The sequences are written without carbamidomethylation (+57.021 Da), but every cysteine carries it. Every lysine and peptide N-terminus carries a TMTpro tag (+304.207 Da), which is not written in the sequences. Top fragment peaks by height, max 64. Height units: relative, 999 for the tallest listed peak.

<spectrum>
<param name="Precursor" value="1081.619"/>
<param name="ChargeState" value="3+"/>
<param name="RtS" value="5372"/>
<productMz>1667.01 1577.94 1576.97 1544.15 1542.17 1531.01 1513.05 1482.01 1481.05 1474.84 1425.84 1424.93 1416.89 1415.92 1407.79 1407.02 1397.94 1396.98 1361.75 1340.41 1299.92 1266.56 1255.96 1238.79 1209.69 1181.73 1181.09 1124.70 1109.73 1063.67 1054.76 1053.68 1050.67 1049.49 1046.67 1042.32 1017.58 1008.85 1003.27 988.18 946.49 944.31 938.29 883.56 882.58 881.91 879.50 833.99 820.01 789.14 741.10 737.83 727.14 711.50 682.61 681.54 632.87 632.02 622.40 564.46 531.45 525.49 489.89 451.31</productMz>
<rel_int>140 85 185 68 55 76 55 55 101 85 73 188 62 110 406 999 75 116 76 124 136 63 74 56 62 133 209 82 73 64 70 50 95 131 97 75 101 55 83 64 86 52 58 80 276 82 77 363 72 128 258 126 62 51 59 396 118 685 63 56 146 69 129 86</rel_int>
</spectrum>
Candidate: KVNESSLNWPQLENIGNFIK, 0.99
Mods: only the fixed ones
Calculated mass: 3241.8281 Da
Explained intensity: 26%
Cleavages seen: 11 of 19
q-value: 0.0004
Measured neutral mass: 3241.835 Da
Ions assigned: b9 2+ 833.99, b15 2+ 1181.09, y11 1576.97, b9 1667.01, y11 2+ 789.14, b18 2+ 1340.41, b19 2+ 1396.98, b8 1481.05, y1 451.31, b11 2+ 946.49, y11 13C 1577.94, b12 2+ 1003.27, y12 2+ 881.91, b14 2+ 1124.70, y7 1109.73, b16 2+ 1209.69, y8 1238.79, y2 564.46, b8 13C 1482.01, y3 711.50

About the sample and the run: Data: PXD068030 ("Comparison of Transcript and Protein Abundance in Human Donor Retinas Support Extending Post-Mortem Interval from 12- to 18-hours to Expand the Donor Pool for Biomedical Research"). The sample is from Homo sapiens. The sample: material: retina (macular punch inferior to fovea); mixed in multiplex: post-mortem interval 12 h and 18 h, 7 donors; fraction: high pH fraction 34% acetonitrile. Protease for the digest: trypsin. Recorded with CID fragmentation (instrument: Orbitrap Eclipse). MS2 resolution: low (0.5 m/z tolerance).